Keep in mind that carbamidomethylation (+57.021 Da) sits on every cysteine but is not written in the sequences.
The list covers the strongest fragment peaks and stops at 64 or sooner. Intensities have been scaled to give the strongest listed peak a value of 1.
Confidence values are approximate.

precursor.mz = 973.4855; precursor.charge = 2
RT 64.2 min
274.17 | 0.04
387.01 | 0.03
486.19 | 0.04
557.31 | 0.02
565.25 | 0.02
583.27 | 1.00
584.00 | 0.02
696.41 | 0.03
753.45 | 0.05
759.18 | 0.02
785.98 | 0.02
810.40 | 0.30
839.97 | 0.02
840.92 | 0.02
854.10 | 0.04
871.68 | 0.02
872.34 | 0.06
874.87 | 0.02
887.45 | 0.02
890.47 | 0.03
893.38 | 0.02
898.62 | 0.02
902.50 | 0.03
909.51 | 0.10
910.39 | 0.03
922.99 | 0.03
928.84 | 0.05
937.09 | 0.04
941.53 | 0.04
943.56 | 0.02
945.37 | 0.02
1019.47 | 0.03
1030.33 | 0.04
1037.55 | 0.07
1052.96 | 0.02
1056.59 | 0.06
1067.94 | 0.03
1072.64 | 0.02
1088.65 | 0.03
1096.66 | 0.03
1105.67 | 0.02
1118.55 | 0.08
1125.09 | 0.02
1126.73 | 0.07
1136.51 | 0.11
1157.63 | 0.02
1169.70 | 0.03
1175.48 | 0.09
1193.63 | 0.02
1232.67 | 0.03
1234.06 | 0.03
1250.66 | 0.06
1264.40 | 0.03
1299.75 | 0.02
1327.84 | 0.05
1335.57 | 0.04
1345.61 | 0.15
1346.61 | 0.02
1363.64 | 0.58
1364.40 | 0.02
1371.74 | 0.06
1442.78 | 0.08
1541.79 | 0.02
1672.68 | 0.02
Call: EM(+15.99)QVASDLFVGGIPPDVR
Probability: 99%
Elemental formula: C85H136N22O28S; Calculated monoisotopic mass: 1944.9615 Da; Share of listed intensity explained: 75%; Bonds covered: 11 of 17; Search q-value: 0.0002
Peak annotations: 274.17 y2+, 557.31 b5-H2O+, 565.25 y5-H2O+, 583.27 y5+, 696.41 y6+, 753.45 y7+, 810.40 y8+, 872.34 b8-H2O+, 890.47 b8+, 909.51 y9+, 910.39 y9+ isotope, 1019.47 b9-H2O+, 1037.55 b9+, 1056.59 y10+, 1118.55 b10-H2O+, 1136.51 b10+, 1169.70 y11+, 1175.48 b11-H2O+, 1193.63 b11+, 1232.67 b12-H2O+, 1250.66 b12+, 1345.61 b13-H2O+, 1363.64 b13+, 1371.74 y13+, 1442.78 y14+, 1541.79 y15+, 1672.68 b16+

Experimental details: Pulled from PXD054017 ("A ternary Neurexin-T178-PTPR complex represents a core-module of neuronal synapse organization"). Species in the dataset: Mus musculus and Rattus norvegicus. Recorded for this sample: material: brain membrane fraction; treatment: affinity purification with anti-NRX1-3; method: Orbitrap Elite, CID top10. Digested with trypsin. Fragmented by CID. Fragment m/z values are accurate only to about 0.5.